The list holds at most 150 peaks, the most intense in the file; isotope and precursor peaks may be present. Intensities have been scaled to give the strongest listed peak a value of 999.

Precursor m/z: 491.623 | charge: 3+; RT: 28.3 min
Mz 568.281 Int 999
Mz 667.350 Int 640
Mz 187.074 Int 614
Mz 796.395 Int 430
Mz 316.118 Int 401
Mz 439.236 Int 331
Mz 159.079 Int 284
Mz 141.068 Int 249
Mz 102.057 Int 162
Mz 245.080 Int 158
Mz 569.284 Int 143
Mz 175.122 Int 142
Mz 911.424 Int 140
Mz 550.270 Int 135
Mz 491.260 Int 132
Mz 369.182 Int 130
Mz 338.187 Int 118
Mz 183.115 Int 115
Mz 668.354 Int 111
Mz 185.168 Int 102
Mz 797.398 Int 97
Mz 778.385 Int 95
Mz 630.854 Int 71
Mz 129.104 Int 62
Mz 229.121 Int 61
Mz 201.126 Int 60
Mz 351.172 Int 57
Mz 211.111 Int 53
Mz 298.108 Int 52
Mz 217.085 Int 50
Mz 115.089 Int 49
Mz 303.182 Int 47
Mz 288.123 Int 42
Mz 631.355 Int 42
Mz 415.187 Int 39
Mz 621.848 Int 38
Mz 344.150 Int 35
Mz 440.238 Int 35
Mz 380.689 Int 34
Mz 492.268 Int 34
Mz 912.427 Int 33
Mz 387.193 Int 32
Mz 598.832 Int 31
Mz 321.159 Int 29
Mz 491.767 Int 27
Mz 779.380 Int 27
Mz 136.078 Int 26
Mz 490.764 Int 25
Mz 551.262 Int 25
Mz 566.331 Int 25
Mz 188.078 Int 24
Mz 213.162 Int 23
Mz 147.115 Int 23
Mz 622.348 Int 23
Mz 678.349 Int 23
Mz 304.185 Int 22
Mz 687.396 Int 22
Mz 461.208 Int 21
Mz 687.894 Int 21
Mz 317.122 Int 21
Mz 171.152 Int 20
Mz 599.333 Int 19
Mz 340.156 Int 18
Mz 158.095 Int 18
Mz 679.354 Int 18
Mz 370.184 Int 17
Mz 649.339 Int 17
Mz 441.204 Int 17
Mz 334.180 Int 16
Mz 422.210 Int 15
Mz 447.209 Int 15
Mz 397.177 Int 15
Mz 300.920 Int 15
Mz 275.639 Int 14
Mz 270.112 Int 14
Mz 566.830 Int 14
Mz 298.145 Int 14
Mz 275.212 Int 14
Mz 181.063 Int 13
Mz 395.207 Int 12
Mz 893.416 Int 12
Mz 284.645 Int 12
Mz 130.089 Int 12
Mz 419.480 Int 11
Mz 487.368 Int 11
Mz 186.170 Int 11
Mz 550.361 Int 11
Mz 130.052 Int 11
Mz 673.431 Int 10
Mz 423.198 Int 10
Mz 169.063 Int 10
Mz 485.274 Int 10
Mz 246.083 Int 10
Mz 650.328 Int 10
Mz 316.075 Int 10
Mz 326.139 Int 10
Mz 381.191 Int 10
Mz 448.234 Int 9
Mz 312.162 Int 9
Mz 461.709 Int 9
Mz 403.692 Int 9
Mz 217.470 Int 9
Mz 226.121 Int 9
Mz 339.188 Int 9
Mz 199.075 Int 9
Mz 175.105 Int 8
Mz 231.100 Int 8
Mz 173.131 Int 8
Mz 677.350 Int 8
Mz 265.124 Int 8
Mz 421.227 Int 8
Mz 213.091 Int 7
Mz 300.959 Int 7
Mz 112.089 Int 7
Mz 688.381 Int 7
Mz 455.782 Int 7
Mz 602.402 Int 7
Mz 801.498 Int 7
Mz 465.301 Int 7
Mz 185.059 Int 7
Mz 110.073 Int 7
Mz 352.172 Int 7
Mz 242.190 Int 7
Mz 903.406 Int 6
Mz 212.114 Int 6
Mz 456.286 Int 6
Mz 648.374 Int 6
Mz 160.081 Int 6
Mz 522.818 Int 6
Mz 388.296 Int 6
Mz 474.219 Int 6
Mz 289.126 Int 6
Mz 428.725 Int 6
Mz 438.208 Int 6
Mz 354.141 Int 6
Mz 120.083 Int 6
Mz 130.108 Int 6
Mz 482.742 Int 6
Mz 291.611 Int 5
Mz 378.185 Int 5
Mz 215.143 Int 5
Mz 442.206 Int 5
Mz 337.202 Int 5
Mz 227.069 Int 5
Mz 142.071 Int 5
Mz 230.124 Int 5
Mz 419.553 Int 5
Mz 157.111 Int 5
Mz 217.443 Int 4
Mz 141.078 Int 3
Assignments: immonium E = 102.057, y_1-H2O = 129.104, y_1-NH3 = 130.089, y_1-H2O isotope = 130.108, y_1 = 147.115, a_2 = 185.168, a_2 isotope = 186.170, b_2 = 213.162, y_2 = 275.212, y_3 = 388.296, y_8²⁺ = 465.301, y_4 = 487.368, y_9²⁺ = 522.818, y_10²⁺ = 566.331, y_10²⁺ isotope = 566.830, y_5 = 602.402, y_11-H2O²⁺ = 621.848, y_11-H2O²⁺ isotope = 622.348, y_11²⁺ = 630.854, y_11²⁺ isotope = 631.355, y_6 = 673.431, y_12²⁺ = 687.396, y_12²⁺ isotope = 687.894, y_7 = 801.498
Suggested sequence: VIESDKQADVLKK
Assignment confidence: 0.90
Mods: none; Chemical formula: C64H113N17O22; Calculated mass: 1471.8246 Da; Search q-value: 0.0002; Protein's organism: Brochothrix thermosphacta; Measured neutral mass: 1471.847 Da
Likely interfering peptide: ADEVETYR, 2+, precursor 491.74. Ions: y_1 = 175.122, b_2 = 187.074, b_3 = 316.118, y_2 = 338.187, b_4 = 415.187, y_3 = 439.236, y_4 = 568.281, y_5 = 667.350, y_6 = 796.395, y_7 = 911.424

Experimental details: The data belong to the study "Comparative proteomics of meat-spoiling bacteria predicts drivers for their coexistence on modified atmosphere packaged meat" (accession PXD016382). Sample details: material: bacterial cells; medium: meat simulation medium; time: exponential growth phase. The peptides result from digestion with trypsin. Data were collected with HCD fragmentation on Q Exactive HF-X.